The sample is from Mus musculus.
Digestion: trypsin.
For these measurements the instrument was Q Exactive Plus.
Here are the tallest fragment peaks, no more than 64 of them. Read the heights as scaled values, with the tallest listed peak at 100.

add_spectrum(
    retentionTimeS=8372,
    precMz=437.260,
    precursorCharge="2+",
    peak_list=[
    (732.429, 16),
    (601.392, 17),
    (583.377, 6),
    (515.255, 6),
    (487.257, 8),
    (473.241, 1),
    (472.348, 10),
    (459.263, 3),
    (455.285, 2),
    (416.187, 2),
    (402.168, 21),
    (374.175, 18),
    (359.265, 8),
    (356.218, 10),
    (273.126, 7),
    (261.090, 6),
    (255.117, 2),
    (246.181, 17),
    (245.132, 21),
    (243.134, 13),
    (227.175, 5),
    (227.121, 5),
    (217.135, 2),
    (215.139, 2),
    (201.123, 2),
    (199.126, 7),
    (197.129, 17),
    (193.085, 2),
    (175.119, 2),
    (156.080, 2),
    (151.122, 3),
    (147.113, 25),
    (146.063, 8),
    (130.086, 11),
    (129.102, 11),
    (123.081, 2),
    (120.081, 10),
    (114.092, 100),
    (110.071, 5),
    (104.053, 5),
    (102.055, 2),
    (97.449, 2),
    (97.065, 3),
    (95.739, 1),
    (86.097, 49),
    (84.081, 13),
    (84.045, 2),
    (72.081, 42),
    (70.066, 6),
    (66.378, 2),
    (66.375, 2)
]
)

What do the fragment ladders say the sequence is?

The precursor's neutral mass is 872.505 Da, given m/z 437.260 and charge 2+.

Stepping through the y ions from the C-terminus, beginning from water plus a proton (19.018):
y1 147.113: +128.095 = K
y2 246.181: +99.068 = V
y3 359.265: +113.084 = L/I
y4 472.348: +113.083 = L/I
y5 601.392: +129.044 = E
y6 732.429: +131.037 = M
Last y ion to whole peptide (MH+): 141.08 = V with the terminal +42.01

b ladder from the N-terminus, baseline proton = 1.007:
b(n) 273.126: +272.119 = residues left unassigned
b(n) 402.168: +129.042 = E
b(n) 515.255: +113.087 = L/I
MH+ minus water minus the last b ion: 340.25 = residues left unassigned

Matched to [Acetyl]-VMELLVK, 872.504 Da calc. The mass differences alone cannot distinguish L from I.

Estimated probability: 90%
Fragment annotation: 114.092: a1, 86.097: L/I immonium, 72.081: V immonium, 147.113: y1, 245.132: a2, 402.168: b3, 374.175: a3, 246.181: y2, 601.392: y5, 732.429: y6, 243.134: EL internal, 84.081: K-NH3 immonium, 130.086: y1-NH3, 129.102: y1-H2O, 472.348: y4, 356.218: ELL internal, 359.265: y3, 487.257: a4, 273.126: b2, 261.090: ME internal, 515.255: b4, 583.377: y5-H2O, 227.175: LL internal, 104.053: M immonium, 102.055: E immonium, 455.285: ELLV internal, 215.139: EL-CO internal, 84.045: E-H2O immonium, 255.117: b2-H2O